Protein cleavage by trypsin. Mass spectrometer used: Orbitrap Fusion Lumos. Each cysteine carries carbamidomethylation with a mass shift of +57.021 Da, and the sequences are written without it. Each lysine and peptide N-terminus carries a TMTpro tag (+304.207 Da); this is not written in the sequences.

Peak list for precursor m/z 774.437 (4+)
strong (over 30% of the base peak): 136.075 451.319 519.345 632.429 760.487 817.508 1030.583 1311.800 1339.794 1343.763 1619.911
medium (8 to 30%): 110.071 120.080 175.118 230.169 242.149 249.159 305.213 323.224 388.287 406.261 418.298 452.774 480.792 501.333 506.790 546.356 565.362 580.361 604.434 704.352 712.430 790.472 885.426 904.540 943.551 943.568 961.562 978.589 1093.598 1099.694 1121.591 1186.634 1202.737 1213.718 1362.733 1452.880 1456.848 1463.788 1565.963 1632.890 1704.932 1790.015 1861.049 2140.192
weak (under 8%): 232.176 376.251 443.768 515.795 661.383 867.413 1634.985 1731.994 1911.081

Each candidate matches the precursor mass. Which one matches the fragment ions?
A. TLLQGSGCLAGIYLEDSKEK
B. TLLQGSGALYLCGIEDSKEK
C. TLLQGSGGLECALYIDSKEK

TLLQGSGCLAGIYLEDSKEK, candidate A. Matched b and y ions per candidate: 17 for A, 12 for B and 10 for C.

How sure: 0.99
Identified fragments:
m/z 451.319: y1
m/z 580.361: y2
m/z 1099.694: y4
m/z 1343.763: y6
m/z 1456.848: y7
m/z 1619.911: y8
m/z 1790.015: y10
m/z 1861.049: y11
m/z 406.261: b1
m/z 519.345: b2
m/z 632.429: b3
m/z 760.487: b4
m/z 817.508: b5
m/z 904.540: b6
m/z 961.562: b7
m/z 1121.591: b8
m/z 1362.733: b11
m/z 501.333: b2-18
m/z 943.551: b7-18
m/z 604.434: a3
m/z 1093.598: a8
m/z 242.149: int(LQ)
m/z 136.075: Y immonium
m/z 305.213: whole tag